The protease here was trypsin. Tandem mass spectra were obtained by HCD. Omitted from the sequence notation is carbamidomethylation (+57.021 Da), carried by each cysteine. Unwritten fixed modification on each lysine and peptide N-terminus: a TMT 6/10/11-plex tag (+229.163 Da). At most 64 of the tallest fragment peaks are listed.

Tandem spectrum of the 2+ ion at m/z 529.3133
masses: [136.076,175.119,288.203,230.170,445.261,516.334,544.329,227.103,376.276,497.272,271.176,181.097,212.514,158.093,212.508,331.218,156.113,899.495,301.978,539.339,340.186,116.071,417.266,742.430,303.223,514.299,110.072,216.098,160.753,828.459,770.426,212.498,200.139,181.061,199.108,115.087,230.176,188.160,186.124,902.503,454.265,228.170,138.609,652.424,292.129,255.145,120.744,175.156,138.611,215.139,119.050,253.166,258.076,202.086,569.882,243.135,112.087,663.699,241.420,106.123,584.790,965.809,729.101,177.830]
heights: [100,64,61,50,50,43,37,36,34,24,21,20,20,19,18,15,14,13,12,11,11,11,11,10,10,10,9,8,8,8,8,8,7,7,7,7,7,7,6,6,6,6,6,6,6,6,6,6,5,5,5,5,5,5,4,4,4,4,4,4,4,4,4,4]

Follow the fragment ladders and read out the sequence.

The precursor's neutral mass is 1056.612 Da, given m/z 529.3133 and charge 2+.

y ions: C-terminus first, starting mass water plus a proton (19.018):
y1 175.119: +156.101 = R
y2 288.203: +113.084 = L/I
y4 514.299: +226.096 = a gap that may be E + P (this step gives no order)
Subtracting the last y ion from MH+: 543.32 = a gap that may be Q + W, after taking off the terminal +229.16 (this step gives no order)

The b ladder begins at 1.007 (a proton) and is read from the N-terminus:
b1 331.218: +330.211 = T with the terminal +229.16
b2 445.261: +114.043 = N
b3 544.329: +99.068 = V
b5 770.426: +226.097 = a gap that may be E + P (this step gives no order)
Subtract the last b ion from the whole peptide (MH+, less water): 269.18 = a gap that may be L/I + R (this step gives no order)

Putting the steps together: TNV[gap 226.097]LR. This is not a full sequence. L is written for L/I.

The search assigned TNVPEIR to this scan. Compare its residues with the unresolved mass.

226.097: PE, 226.095 by calculation
Whole peptide: calculated 1056.613 Da, measured 1056.612.

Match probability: 90%
Peak identities:
  112.087 immonium R-NH3
  158.093 y1-NH3
  175.119 y1
  230.170 cleaved tag
  271.176 y2-NH3
  288.203 y2
  303.223 a1
  331.218 b1
  340.186 PEI internal
  417.266 a2
  445.261 b2
  497.272 y4-NH3
  514.299 y4
  516.334 a3
  544.329 b3
  742.430 a5
  770.426 b5